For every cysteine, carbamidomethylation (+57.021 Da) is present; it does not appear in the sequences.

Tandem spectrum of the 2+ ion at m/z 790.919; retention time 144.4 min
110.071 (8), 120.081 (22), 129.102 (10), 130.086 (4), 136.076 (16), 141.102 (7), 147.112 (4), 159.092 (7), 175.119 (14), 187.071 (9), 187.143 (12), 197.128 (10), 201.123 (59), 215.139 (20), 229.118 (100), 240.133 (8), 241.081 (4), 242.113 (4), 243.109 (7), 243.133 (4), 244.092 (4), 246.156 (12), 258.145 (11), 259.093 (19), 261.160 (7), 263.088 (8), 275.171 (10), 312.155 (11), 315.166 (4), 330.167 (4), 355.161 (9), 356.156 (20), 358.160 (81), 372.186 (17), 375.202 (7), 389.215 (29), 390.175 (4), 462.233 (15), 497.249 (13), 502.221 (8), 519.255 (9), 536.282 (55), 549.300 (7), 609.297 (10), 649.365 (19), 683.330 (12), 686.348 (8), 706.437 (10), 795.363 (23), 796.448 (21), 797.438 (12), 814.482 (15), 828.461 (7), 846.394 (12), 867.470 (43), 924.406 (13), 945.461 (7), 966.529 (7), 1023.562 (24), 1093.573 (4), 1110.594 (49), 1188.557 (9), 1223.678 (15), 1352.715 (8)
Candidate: VEEISGVAFIFNQK
Certainty: 99%
Modified residues: none
Chemical formula: C73H113N17O22
Matched intensity: 64%
Cleavages seen: 10 of 13
Peak identities: imm F at 120.081 | y_1-H2O at 129.102 | y_1-NH3 at 130.086 | y_1 at 147.112 | a_2 at 201.123 | internal EI-CO at 215.139 | b_2 at 229.118 | internal EE-H2O at 241.081 | internal NQ at 243.109 | internal EI at 243.133 | y_2-NH3 at 258.145 | internal EE at 259.093 | internal FI at 261.160 | y_2 at 275.171 | internal SGVA at 315.166 | a_3 at 330.167 | b_3 at 358.160 | y_3-NH3 at 372.186 | internal IFN at 375.202 | y_3 at 389.215 | internal FNQ at 390.175 | y_4-NH3 at 519.255 | y_4 at 536.282 | y_5 at 649.365 | y_7 at 867.470 | y_9 at 1023.562 | y_10-NH3 at 1093.573 | y_10 at 1110.594 | y_11 at 1223.678 | y_12 at 1352.715

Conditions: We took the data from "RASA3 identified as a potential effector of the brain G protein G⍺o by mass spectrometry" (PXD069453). organism=Mus musculus. Recorded for this sample: material: whole brain lysate immunoprecipitate; treatment: anti-Gαo IP, GTPγS; dose: 100 µM nucleotide; extract: gel plug in-gel tryptic digest. The sample was digested using trypsin. Spectrometer: Q Exactive Plus.